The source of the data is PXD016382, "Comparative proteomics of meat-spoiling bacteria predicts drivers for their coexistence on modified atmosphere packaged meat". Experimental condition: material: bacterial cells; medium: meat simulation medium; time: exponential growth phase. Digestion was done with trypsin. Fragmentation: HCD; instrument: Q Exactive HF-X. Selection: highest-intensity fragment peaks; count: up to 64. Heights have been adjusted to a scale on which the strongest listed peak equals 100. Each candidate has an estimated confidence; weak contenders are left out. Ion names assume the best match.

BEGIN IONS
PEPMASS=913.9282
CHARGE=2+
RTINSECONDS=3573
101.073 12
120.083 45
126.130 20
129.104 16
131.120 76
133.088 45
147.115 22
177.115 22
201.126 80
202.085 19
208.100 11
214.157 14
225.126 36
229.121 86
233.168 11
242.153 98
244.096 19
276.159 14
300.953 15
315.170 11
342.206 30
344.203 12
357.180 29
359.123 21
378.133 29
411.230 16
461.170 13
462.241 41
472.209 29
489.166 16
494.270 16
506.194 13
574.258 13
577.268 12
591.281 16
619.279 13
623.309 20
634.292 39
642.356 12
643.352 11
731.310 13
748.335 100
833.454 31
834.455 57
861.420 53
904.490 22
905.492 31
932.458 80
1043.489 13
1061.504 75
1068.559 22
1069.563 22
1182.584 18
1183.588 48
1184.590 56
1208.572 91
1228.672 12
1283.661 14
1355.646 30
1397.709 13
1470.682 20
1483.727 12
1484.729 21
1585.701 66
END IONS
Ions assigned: 101.073 [immonium Q]; 120.083 [immonium F]; 129.104 [y(1)-H2O]; 147.115 [y(1)]; 214.157 [a(2)]; 225.126 [b(2)-NH3]; 242.153 [b(2)]; 244.096 [internal-QD]; 276.159 [y(2)]; 357.180 [b(3)]; 359.123 [internal-QDD]; 378.133 [internal-DDF]; 462.241 [y(3)]; 472.209 [b(4)]; 506.194 [internal-QDDF]; 577.268 [y(4)]; 591.281 [a(5)]; 619.279 [b(5)]; 634.292 [y(5)]; 731.310 [y(6)-NH3]; 748.335 [y(6)]; 861.420 [y(7)]; 932.458 [y(8)]; 1043.489 [y(9)-H2O]; 1061.504 [y(9)]; 1208.572 [y(10)]; 1355.646 [y(11)]; 1470.682 [y(12)]; 1585.701 [y(13)]
Likeliest peptide: LQDDFFEAINGDWEK (confident)
Modified residues: none
Chemical formula: C83H115N19O28
Theoretical neutral mass: 1825.8159 Da
Precursor error: +14.2 ppm
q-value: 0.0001
Measured neutral mass: 1825.842 Da
Likely co-fragmented peptide: DILSNVDYAPIEAEFK [z=2] - 229.121 [b(2)]; 342.206 [b(3)]; 494.270 [y(4)]; 623.309 [y(5)]; 642.356 [b(6)]; 833.454 [y(7)]; 904.490 [y(8)]; 1182.584 [y(10)]